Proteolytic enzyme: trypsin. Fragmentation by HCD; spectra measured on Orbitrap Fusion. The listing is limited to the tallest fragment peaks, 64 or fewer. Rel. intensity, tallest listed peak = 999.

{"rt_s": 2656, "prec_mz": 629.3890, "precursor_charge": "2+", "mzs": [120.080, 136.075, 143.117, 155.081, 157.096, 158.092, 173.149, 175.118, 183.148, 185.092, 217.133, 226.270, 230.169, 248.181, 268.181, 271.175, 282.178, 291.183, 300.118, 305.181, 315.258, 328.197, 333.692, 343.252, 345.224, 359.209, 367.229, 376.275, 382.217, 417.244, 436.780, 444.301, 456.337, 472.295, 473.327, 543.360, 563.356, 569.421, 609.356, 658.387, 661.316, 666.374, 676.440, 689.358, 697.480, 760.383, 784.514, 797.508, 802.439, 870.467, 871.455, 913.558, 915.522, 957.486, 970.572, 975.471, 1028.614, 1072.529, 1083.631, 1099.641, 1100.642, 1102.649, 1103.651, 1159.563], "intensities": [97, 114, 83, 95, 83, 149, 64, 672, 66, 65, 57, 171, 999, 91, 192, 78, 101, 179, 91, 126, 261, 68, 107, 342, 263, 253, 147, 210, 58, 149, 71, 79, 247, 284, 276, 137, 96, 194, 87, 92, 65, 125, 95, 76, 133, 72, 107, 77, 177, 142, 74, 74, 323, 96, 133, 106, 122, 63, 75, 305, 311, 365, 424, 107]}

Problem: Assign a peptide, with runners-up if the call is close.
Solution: [TMT6plex]-IILQSEGLR - 99%

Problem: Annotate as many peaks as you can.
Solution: whole tag = 230.17; y1 = 175.12; b1 = 343.25; y8 = 915.52; y3 = 345.22; a1 = 315.26; b2 = 456.34; b3 = 569.42; y7 = 802.44; y1-NH3 = 158.09; b7 = 970.57; b4 = 697.48; b5 = 784.51; y2-NH3 = 271.18; y6 = 689.36; b6 = 913.56; y3-NH3 = 328.20

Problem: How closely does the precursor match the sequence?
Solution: The calculated m/z is 629.3900, so the error is -1.7 ppm.

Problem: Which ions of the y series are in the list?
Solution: y1, y3, y6, y7 and y8.

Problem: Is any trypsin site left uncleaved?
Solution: None present.

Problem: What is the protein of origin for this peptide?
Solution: Cell cycle checkpoint protein RAD1 (RAD1, O60671), residues 156 to 164.